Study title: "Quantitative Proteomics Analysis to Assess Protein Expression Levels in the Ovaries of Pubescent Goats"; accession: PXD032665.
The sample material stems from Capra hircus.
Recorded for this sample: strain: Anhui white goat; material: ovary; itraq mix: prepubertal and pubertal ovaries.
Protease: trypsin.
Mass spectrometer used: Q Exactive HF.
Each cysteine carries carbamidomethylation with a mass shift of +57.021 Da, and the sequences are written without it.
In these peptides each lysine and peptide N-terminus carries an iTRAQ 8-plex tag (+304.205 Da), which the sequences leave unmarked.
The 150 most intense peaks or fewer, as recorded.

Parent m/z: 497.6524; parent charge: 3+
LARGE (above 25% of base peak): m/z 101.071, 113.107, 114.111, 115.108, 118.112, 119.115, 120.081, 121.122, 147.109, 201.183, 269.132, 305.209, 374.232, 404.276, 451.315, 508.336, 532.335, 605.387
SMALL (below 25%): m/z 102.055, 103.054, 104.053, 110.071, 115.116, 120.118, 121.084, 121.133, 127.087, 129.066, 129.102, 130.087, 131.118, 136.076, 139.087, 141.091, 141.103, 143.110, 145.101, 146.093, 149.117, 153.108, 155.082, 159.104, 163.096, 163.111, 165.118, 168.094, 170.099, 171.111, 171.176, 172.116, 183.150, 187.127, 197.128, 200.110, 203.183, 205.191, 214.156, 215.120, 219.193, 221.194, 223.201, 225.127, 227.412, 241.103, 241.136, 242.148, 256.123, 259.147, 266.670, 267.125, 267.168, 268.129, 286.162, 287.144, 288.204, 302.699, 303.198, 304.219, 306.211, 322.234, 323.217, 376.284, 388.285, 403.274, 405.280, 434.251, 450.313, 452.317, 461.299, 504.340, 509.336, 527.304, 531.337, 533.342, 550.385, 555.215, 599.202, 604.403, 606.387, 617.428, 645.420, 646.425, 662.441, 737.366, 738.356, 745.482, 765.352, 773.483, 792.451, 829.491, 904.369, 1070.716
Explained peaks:
  101.071 imm. Q
  113.107 reporter ion
  114.111 reporter ion
  115.108 reporter ion
  115.116 reporter ion
  118.112 reporter ion
  119.115 reporter ion
  120.118 reporter ion
  121.122 reporter ion
  303.198 y3++
  305.209 cleaved tag
  306.211 cleaved tag M+1
  376.284 a1+
  404.276 b1+
  405.280 b1+ M+1
  451.315 y1+
  452.317 y1+ M+1
  504.340 a2+
  508.336 y2+
  509.336 y2+ M+1
  532.335 b2+
  533.342 b2+ M+1
  605.387 y3+
  606.387 y3+ M+1
  617.428 a3+
  645.420 b3+
  646.425 b3+ M+1
  745.482 a4+
  773.483 b4+
Assignment: VQLQLPGK
Estimated confidence: confident
Mods: only the fixed ones
Error: -5.9 ppm
Measured neutral mass: 1489.935 Da
Residues whose order the peaks leave open: none